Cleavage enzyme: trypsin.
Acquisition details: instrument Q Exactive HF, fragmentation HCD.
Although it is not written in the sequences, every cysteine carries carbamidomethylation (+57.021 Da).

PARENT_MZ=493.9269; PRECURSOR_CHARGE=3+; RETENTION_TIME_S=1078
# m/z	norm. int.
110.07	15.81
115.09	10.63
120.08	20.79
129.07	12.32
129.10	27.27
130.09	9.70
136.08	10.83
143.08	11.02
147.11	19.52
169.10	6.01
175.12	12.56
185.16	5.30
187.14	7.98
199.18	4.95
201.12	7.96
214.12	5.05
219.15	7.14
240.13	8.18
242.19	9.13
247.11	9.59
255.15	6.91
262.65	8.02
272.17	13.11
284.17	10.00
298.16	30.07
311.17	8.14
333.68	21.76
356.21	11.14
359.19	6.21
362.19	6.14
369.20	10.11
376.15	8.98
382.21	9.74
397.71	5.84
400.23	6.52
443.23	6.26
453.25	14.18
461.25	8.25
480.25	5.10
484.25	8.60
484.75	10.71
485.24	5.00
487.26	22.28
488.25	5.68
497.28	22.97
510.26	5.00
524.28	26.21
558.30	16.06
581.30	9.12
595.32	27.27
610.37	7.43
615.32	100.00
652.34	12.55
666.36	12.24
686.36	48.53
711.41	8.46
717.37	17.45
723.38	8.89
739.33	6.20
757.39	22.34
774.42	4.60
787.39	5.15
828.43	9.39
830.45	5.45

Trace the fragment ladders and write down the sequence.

For the precursor at m/z 493.9269 in charge state 3+, the neutral mass is 1478.759 Da.

y series from the C-terminal end, starting value H2O + H+ (19.018):
y1 175.12: +156.10 = R
y2 272.17: +97.05 = P
y3 400.23: +128.06 = Q
y4 487.26: +87.03 = S
y5 558.30: +71.04 = A
y6 615.32: +57.02 = G
y7 686.36: +71.04 = A
y8 757.39: +71.03 = A
y9 828.43: +71.04 = A
Remaining mass between the last y ion and MH+: 651.34 = a gap that this step does not resolve

In the b series, reading runs from the N-terminus and begins at a proton (1.007):
b ion 129.07: +128.06 = a gap, perhaps Q, or A + G
b ion 510.26: +381.19 = a gap that this step does not resolve
b ion 581.30: +71.04 = A
b ion 652.34: +71.04 = A
b ion 723.38: +71.04 = A

These steps get as far as {128.06}{381.19}AAAAAGASQPR, leaving the gaps open.

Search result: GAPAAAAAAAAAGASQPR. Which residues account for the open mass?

GA weighs 128.059, for the gap of 128.06.
PAAAA weighs 381.201, for the gap of 381.19.
Peptide mass: 1478.759 Da (calculated).

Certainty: very strong, 99%
Fragment annotation: 615.32 y6 | 686.36 y7 | 757.39 y8 | 487.26 y4 | 558.30 y5 | 453.25 internal PAAAAA | 272.17 y2 | 175.12 y1 | 652.34 b9 | 129.07 b2 | 382.21 internal PAAAA | 828.43 y9 | 581.30 b8 | 723.38 b10 | 240.13 internal APA | 311.17 internal APAA | 255.15 y2-NH3 | 400.23 y3 | 488.25 precursor-NH3^3+ | 214.12 internal AAA | 510.26 b7